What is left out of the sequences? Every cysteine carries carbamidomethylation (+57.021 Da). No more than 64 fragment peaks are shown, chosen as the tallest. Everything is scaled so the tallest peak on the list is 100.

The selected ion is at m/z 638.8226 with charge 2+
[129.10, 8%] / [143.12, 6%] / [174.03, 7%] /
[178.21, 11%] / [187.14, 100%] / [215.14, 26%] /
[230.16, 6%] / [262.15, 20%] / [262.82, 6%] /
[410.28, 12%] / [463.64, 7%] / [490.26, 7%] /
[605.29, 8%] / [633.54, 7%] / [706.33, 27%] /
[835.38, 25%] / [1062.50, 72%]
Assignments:
  262.15 y2
  490.26 y4
  605.29 y5
  706.33 y6
  835.38 y7
  1062.50 y10
  215.14 b2
  187.14 a2
Candidate: TLGGLETDLDSR
Chance of being right: 99%
Other possibilities: none
Modifications: none | Elemental formula: C52H89N15O22 | Calculated mass: 1275.6307 Da | Share of listed intensity explained: 80% | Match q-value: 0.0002 | Taxon: Mycolicibacterium smegmatis | Measured neutral mass: 1275.631 Da

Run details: The biological material was derived from Mycolicibacterium smegmatis. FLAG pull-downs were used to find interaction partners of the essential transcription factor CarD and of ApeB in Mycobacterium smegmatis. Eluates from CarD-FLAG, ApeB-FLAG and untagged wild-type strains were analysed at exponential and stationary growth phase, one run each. Experimental condition: material: cells; genotype: wild type (untagged); time: stationary phase (24 h); medium: Middlebrook 7H9 with 0.2% glycerol and 0.05% Tween 80; extract: anti-FLAG immunoprecipitation eluate. Protease used: trypsin. How were the spectra acquired? On Orbitrap Fusion Lumos, using HCD.